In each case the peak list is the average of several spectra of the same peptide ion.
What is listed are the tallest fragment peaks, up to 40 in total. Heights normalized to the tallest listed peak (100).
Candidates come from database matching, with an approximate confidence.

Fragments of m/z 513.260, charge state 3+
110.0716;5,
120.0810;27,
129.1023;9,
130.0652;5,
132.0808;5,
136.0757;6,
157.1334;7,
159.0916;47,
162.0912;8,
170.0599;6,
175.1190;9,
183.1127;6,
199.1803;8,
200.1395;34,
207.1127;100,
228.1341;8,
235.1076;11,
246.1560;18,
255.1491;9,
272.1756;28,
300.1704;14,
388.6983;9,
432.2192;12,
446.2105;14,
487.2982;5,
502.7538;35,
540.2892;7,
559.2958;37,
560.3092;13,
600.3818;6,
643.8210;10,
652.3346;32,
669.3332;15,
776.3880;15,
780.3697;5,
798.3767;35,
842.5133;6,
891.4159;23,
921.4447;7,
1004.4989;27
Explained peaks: {"a_2": 207.1127, "imm W": 159.0916, "y_10 2+": 559.2958, "y_9 2+": 502.7538, "y_11 2+": 652.3346, "internal WL-CO": 272.1756, "y_9": 1004.4989, "imm F": 120.0810, "y_8": 891.4159, "y_2": 246.1560, "y_7": 776.3880, "internal WL": 300.1704, "y_8 2+": 446.2105, "y_5": 560.3092, "y_4": 432.2192, "b_2": 235.1076, "y_11-NH3 2+": 643.8210, "y_7 2+": 388.6983, "y_1": 175.1190}
Suggested sequence: SFWLLDSEKGEAR
ID confidence: 0.99
PTMs: none
Elemental formula: C69H104N18O22
Calculated mass: 1536.7573 Da
Share of listed intensity explained: 70%
Bond coverage: 9 of 12
Source protein: Autonomous glycyl radical cofactor (grcA, P68066)
Location: 18-30
Order not shown by the fragments: S1-F2, S7-E8, G10-E11

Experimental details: The sample was sourced from Escherichia coli. The technique used to fragment the peptides was HCD.